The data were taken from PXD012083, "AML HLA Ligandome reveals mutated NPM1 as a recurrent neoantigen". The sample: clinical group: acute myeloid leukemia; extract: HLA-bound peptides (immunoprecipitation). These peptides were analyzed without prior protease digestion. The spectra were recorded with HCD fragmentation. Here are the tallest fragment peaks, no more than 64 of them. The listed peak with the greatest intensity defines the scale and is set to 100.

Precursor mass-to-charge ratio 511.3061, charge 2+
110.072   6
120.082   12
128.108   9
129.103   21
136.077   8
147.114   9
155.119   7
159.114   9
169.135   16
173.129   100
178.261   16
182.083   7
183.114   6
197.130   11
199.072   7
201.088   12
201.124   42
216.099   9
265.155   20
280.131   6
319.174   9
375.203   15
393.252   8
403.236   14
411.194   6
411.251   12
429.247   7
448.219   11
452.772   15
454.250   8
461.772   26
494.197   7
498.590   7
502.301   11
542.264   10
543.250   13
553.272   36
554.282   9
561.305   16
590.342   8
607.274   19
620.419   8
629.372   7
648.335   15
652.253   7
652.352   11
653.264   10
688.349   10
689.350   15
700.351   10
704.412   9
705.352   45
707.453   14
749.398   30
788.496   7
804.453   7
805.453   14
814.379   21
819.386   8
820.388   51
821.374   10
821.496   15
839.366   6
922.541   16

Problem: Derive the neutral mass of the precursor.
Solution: It comes to 1020.598 Da, via (m/z − 1.00728) × 2.

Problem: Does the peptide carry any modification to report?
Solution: No, none.

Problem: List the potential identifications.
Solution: VTNSKVKFV (prob. 99%)

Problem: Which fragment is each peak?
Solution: y(2) at 265.155; y(3) at 393.252; y(5) at 620.419; y(6) at 707.453; y(7) at 821.496; y(7)^2+ at 411.251; y(8) at 922.541; y(8)^2+ at 461.772; b(2) at 201.124; b(6) at 629.372; b(8)^2+ at 452.772; y(7)-17 at 804.453; b(2)-18 at 183.114; a(2) at 173.129; prec-18^2+ at 502.301; int. NSKV at 429.247; imm(F) at 120.082

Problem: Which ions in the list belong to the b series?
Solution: b2, b6 and b8.

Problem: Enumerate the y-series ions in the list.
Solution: y2, y3, y5, y6, y7 and y8.

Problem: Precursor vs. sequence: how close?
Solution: A theoretical m/z of 511.3057 puts the error at +0.8 ppm.

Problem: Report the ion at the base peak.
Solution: What appears at m/z 173.129 is a(2), namely the first 2 residues (VT), charge 1+, minus CO.